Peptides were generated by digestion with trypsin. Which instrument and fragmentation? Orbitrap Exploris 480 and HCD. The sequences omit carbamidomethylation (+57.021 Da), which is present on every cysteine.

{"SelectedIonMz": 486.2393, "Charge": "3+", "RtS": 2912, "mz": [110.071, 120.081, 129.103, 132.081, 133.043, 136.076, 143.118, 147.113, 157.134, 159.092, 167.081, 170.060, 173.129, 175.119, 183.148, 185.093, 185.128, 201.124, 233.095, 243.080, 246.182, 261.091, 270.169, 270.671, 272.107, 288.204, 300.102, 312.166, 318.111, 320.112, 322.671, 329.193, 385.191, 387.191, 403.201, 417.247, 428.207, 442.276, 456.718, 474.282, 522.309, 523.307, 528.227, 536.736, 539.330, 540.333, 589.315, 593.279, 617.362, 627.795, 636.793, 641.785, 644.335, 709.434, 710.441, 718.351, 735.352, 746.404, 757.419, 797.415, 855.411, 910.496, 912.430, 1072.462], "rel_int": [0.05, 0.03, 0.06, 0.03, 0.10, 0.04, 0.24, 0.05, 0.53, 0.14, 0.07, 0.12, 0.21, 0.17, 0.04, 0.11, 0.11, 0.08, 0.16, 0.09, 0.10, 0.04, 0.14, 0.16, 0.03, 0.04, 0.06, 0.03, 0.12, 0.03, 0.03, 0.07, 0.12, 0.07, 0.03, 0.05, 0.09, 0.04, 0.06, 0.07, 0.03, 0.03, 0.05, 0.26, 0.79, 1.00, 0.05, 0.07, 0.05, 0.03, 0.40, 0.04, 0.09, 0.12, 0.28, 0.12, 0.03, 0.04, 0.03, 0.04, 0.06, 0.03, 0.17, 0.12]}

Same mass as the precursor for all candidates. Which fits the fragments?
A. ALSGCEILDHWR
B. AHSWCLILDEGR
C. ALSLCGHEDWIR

Which one? C, ALSLCGHEDWIR.

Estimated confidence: 99%
Assignments: 175.119 (y_1) | 288.204 (y_2) | 474.282 (y_3) | 589.315 (y_4) | 718.351 (y_5) | 855.411 (y_6) | 428.207 (y_6 2+) | 912.430 (y_7) | 456.718 (y_7 2+) | 1072.462 (y_8) | 536.736 (y_8 2+) | 593.279 (y_9 2+) | 636.793 (y_10 2+) | 185.128 (b_2) | 528.227 (y_8-NH3 2+) | 157.134 (a_2) | 110.071 (imm(H)) | 133.043 (imm(C(cam))) | 159.092 (imm(W))